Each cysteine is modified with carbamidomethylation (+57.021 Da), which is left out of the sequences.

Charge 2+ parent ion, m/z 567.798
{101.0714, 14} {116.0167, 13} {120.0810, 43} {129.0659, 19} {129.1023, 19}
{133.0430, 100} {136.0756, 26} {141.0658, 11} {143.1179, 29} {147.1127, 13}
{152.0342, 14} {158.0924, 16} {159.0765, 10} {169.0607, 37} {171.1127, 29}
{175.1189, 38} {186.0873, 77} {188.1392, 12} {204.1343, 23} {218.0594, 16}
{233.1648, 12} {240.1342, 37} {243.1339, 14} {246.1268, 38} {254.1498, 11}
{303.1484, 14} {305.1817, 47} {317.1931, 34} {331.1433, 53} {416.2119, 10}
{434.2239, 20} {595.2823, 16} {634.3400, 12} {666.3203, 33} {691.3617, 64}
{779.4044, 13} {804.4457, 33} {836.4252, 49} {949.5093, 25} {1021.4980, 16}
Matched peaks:
175.1189 → y1 +R
317.1931 → y3 +AA
595.2823 → y5 +YD
666.3203 → y6 +A
779.4044 → y7 +L
836.4252 → y8 +G
949.5093 → y9 +L
186.0873 → b2 +GQ
169.0607 → b2-NH3
158.0924 → a2
101.0714 → immonium Q
136.0756 → immonium Y
Best match: GQLGLAYDAAR (0.99)
Molecular formula: C49H79N15O16; Monoisotopic mass: 1133.5829 Da; Intensity explained: 34%; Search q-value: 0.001; Species: Synechococcus elongatus

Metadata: The sample was obtained from Synechococcus elongatus PCC 7942 = FACHB-805. Sample conditions: strain: PCC 7942; material: isolated thylakoid membranes; genotype: wild type; medium: BG11; treatment: growth light (40 µmol photons m-2 s-1); time: 14 days. Proteins were digested with trypsin. Note that the instrument was Q Exactive.